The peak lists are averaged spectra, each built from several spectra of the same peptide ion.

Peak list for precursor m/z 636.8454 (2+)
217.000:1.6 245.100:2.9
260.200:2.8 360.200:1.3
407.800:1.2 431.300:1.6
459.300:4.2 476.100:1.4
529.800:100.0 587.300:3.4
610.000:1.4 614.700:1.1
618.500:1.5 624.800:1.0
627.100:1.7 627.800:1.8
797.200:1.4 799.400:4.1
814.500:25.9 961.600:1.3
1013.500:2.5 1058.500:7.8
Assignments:
260.200  y2 +LK
529.800  y9++
587.300  y10++ +D
1013.500  b9
Plausible peptides:
  VDPFPQITDLK | 90%
Modifications: none; Calculated mass: 1271.6762 Da; Matched intensity: 63%; Backbone bonds with an ion: 3 of 10; Protein: Importin-alpha re-exporter (kap109, O13671); Protein positions: 916-926; Taxon: Schizosaccharomyces pombe; Order taken from the database: P3-D9, L10-K11

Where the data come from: The specimen is from Schizosaccharomyces pombe. Ion dissociation was performed by CID.